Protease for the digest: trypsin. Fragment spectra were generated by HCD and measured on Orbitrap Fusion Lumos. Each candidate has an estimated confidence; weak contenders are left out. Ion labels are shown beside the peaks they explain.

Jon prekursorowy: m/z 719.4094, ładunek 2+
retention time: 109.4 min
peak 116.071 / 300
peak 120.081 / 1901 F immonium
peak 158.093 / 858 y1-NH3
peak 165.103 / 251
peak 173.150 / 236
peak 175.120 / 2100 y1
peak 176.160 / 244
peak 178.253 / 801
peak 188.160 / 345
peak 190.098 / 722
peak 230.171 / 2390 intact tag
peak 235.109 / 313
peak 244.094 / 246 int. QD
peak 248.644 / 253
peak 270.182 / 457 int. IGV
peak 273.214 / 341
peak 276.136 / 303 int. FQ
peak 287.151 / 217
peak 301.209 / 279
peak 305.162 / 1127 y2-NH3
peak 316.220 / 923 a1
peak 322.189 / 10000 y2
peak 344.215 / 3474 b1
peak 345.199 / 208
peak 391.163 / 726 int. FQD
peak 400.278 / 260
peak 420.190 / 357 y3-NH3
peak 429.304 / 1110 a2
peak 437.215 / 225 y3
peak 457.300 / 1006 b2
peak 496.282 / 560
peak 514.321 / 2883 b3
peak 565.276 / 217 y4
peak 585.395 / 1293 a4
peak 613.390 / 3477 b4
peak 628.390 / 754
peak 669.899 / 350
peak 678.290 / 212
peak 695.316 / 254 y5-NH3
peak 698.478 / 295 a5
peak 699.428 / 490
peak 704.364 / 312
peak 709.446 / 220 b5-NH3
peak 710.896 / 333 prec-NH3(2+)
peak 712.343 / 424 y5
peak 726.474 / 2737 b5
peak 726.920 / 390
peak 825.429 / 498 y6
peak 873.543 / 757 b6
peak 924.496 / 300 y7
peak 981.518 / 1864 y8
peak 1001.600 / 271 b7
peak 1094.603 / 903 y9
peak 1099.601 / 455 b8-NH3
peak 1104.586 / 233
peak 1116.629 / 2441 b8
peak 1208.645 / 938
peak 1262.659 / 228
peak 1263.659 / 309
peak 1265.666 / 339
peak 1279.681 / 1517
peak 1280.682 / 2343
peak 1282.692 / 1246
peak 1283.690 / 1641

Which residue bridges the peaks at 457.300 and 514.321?
Subtraction gives 57.021, which matches the residue mass of glycine (G) (57.021).

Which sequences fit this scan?
(tmt)-NIGVIFQDFR
Confidence: 0.99

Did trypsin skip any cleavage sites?
No.